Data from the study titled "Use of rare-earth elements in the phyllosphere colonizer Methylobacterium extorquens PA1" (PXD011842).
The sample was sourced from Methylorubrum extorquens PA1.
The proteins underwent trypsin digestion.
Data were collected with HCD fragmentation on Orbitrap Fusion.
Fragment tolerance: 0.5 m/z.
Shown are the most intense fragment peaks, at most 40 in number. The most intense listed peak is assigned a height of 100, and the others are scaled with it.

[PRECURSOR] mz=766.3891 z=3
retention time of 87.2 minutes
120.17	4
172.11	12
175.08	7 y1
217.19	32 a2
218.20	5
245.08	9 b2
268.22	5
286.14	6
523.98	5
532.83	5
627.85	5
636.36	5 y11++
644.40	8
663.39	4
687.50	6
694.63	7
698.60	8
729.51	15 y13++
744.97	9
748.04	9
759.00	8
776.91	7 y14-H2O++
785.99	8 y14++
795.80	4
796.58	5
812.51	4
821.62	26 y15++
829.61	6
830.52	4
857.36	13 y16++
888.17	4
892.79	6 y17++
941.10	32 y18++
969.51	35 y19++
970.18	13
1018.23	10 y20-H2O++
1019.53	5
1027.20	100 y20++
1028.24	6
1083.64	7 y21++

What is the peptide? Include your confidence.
{"MIDGPAAALADALAEREQALDR": "99%"}